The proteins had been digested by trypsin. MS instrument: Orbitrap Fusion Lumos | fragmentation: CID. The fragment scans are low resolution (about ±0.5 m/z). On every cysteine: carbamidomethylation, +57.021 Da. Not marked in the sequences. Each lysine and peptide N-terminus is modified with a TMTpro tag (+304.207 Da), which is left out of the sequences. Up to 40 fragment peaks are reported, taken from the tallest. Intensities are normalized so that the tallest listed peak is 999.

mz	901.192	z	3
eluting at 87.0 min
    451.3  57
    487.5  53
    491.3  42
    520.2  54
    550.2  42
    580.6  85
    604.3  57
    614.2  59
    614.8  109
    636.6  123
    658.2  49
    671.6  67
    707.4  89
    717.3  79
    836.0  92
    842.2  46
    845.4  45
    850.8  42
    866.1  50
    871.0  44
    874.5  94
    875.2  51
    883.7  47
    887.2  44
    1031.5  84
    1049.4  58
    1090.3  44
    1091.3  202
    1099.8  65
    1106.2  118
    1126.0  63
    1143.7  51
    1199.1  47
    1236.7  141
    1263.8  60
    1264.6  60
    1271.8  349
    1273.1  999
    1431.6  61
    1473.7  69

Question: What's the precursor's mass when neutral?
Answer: 2700.554 Da [(m/z − 1.00728) × 3].

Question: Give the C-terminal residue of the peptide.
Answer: Lysine, written K.

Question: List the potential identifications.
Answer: WIIQADTLLDESEKK - 99%

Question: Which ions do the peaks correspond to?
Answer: 451.3 y1 | 491.3 b1 | 604.3 b2 | 614.8 y5 2+ or b8-H2O 2+ | 717.3 b3 | 836.0 y9 2+ | 845.4 b4 | 883.7 y2 | 1031.5 b6 | 1106.2 y14 2+ | 1473.7 b10

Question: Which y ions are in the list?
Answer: y1, y2, y9 and y14.